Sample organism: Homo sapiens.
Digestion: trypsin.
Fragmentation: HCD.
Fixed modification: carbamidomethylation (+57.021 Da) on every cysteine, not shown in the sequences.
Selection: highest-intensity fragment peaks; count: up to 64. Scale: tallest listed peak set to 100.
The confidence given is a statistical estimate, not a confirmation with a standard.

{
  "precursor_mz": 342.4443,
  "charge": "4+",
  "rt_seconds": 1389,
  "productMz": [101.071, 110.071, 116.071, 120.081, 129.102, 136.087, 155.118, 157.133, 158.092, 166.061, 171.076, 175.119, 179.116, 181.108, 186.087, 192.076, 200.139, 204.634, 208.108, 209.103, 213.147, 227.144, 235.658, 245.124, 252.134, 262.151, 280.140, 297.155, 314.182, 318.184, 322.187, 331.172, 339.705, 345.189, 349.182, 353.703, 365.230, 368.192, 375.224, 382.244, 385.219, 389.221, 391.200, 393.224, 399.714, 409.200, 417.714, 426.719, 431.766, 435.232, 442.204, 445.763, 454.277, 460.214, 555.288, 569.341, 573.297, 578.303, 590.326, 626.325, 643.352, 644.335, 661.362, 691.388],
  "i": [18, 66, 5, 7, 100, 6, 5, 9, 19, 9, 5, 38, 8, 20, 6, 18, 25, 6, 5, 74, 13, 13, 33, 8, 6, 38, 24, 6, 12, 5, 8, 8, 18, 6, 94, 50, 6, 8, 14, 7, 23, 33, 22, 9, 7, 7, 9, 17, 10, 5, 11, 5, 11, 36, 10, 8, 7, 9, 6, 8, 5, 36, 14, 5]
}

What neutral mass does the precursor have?
1365.748 Da, where the mass equals 4 times (m/z − 1.00728).

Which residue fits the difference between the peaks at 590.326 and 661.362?
The residue matching the gap of 71.036 is alanine (A), residue mass 71.037.

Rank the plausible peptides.
AKNALAHALQSSR (confidence 98%)

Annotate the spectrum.
101.07,imm Q
110.07,imm H
158.09,y(1)-NH3
175.12,y(1)
181.11,internal-AH-CO
186.09,internal-NA
200.14,b(2)
209.10,internal-AH
245.12,y(2)-NH3
262.15,y(2)
280.14,internal-AHA
297.16,b(3)-NH3
314.18,b(3)
322.19,internal-LAH
331.17,y(3)-H2O
345.19,b(7)-NH3^2+
349.18,y(3)
353.70,b(7)^2+
368.19,b(4)-NH3
385.22,b(4)
389.22,b(8)^2+
391.20,y(7)-NH3^2+
393.22,internal-ALAH
399.71,y(7)^2+
426.72,y(8)-NH3^2+
435.23,y(8)^2+
445.76,b(9)^2+
460.21,y(4)-NH3
569.34,b(6)
573.30,y(5)-NH3
590.33,y(5)
643.35,y(6)-H2O
644.34,y(6)-NH3
661.36,y(6)

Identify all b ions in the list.
b2, b3, b4, b6, b7, b8 and b9.

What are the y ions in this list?
y1, y2, y3, y5, y6, y7 and y8.

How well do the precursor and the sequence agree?
Taking 342.4442 as the calculated m/z, the error equals +0.3 ppm.

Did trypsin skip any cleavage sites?
1 (after K2).